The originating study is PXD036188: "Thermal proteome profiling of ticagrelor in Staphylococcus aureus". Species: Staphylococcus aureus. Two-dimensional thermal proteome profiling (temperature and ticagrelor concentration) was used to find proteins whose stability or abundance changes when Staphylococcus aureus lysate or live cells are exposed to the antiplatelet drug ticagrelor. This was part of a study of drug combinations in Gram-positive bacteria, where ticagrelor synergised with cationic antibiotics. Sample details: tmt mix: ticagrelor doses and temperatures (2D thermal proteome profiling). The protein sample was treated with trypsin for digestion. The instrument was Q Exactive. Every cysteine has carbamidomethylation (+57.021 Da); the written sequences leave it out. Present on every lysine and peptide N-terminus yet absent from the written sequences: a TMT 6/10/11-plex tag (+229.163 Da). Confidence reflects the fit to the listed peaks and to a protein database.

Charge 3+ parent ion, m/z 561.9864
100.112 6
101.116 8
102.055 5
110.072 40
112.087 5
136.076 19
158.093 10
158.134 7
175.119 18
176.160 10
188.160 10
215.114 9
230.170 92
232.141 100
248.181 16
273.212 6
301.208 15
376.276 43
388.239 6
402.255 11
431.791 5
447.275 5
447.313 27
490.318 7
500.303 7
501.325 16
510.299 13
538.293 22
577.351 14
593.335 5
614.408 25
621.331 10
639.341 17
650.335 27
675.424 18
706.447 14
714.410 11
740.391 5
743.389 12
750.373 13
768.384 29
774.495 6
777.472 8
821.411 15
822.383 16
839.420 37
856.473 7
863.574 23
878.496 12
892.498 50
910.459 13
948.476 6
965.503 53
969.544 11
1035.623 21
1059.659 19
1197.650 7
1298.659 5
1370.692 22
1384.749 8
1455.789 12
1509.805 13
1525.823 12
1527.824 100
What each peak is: 376.276 y1, 447.313 y2, 675.424 y4, 774.495 y5, 538.293 b3, 639.341 b4, 768.384 b5, 839.420 b6, 910.459 b7, 621.331 b4-H2O, 750.373 b5-H2O, 821.411 b6-H2O, 510.299 a3, 740.391 a5, 102.055 immonium E, 110.072 immonium H, 230.170 tag ion
Best candidate: NGHTEAAVDLAK (99%)
Formula: C67[13C]8H124N18[15N]2O23
Intensity explained: 33%
From protein: Riboflavin biosynthesis protein RibBA (ribBA, Q99TA0)
Neutral mass: 1682.937 Da
Residues whose order the peaks leave open: N1-H3, D9-L10